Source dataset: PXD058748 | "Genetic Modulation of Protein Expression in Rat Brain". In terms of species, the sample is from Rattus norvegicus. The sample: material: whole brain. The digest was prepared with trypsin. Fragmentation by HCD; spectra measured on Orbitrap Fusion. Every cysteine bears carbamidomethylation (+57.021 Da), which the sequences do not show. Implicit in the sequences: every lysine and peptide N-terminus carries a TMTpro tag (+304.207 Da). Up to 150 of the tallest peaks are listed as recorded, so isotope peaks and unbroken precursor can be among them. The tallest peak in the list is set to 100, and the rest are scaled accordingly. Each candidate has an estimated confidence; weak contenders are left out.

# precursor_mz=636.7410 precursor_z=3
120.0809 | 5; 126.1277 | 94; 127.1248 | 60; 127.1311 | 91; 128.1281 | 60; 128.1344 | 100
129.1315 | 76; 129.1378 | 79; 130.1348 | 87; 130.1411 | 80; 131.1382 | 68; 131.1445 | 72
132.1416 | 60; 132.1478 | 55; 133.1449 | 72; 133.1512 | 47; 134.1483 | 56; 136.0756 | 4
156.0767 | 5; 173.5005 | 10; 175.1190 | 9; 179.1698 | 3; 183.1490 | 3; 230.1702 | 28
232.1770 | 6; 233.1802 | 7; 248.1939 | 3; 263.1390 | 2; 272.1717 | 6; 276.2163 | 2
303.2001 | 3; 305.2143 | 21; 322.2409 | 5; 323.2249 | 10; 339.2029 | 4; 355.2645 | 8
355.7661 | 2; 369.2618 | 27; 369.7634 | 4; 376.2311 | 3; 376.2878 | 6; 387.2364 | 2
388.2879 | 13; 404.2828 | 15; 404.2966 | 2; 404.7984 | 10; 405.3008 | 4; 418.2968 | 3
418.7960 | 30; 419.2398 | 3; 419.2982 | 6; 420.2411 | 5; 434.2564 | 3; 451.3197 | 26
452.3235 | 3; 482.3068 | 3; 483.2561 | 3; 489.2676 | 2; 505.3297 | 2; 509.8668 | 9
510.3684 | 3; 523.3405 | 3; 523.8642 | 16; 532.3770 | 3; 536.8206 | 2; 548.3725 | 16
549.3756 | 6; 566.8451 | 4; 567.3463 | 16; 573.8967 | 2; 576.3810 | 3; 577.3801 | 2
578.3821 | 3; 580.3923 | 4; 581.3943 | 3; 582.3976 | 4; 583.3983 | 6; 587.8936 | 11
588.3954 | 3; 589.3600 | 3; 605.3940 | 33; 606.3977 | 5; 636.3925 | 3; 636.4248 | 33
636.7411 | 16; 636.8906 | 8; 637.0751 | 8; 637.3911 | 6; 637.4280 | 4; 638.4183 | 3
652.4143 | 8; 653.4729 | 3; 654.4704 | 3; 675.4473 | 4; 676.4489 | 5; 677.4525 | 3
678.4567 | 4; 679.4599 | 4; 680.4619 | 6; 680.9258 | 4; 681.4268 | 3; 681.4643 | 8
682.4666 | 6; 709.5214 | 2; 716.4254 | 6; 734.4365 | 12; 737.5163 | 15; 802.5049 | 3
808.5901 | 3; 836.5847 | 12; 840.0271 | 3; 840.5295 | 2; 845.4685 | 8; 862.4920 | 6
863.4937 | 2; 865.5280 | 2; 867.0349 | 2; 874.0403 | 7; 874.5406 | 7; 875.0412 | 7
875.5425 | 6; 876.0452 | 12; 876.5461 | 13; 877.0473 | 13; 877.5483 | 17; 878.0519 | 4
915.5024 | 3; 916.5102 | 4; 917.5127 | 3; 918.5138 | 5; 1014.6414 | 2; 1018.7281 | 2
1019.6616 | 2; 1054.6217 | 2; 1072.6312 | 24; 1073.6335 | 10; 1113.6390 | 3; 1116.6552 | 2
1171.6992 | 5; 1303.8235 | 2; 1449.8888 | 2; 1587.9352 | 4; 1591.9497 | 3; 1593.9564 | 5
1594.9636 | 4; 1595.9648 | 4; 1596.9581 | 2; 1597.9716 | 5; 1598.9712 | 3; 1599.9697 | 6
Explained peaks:
  451.3197 y1
  548.3725 y2
  605.3940 y3
  303.2001 y3^2
  734.4365 y4
  862.4920 y5
  1072.6312 y7
  536.8206 y7^2
  1171.6992 y8
  737.5163 b1
  369.2618 b1^2
  836.5847 b2
  418.7960 b2^2
  523.8642 b4^2
  587.8936 b5^2
  1303.8235 b6
  652.4143 b6^2
  680.9258 b7^2
  716.4254 y4-H2O
  845.4685 y5-NH3
  1054.6217 y7-H2O
  709.5214 a1
  808.5901 a2
  636.7411 precursor^3
  339.2029 int(PLQ)
  305.2143 tag ion
  126.1277 tag reporter
  127.1248 tag reporter
  127.1311 tag reporter
  128.1281 tag reporter
  128.1344 tag reporter
  129.1315 tag reporter
  129.1378 tag reporter
  130.1348 tag reporter
  130.1411 tag reporter
  131.1382 tag reporter
  131.1445 tag reporter
  132.1416 tag reporter
  132.1478 tag reporter
  133.1449 tag reporter
  133.1512 tag reporter
  134.1483 tag reporter
  369.7634 b1^2 iso1
  419.2982 b2^2 iso1
  452.3235 y1 iso1
  549.3756 y2 iso1
  588.3954 b5^2 iso1
  606.3977 y3 iso1
  637.0751 precursor^3 iso1
  681.4268 b7^2 iso1
  863.4937 y5 iso1
  1073.6335 y7 iso1
Rank 1: KVPLQEGPK (very high, 99%)
Modified residues: only the fixed ones
Elemental formula: C69[13C]21H153N15[15N]6O22
Monoisotopic mass: 1907.2026 Da
Mass error: -0.7 ppm
Backbone bonds with an ion: 7 of 8
Measured neutral mass: 1907.201 Da
Order not shown by the fragments: P3-L4